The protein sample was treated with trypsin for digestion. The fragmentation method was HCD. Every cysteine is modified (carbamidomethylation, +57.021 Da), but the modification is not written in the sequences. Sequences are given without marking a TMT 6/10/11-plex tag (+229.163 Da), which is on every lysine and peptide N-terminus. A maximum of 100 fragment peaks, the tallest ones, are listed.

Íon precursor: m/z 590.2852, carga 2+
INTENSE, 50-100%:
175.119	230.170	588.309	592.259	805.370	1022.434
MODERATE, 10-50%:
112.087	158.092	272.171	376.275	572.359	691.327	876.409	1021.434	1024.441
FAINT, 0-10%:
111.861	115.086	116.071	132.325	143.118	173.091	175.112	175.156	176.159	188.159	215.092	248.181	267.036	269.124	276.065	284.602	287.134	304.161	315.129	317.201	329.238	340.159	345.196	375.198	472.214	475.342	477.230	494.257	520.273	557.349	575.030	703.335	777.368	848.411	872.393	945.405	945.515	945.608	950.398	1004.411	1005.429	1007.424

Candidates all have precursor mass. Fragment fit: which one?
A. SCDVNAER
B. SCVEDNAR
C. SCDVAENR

Best fit: A
Matched b and y ions per candidate: 11 for A, 4 for B and 7 for C.

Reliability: 0.99
Identified fragments: y1+ 175.119, y2+ 304.161, y3+ 375.198, y5+ 588.309, y6+ 703.335, b1+ 317.201, b2+ 477.230, b3+ 592.259, b4+ 691.327, b5+ 805.370, b6+ 876.409, y1-NH3+ 158.092, y2-NH3+ 287.134, y4-NH3+ 472.214, a6+ 848.411, internal CD 276.065, internal NAE 315.129, Imm-R-NH3 112.087, intact tag 230.170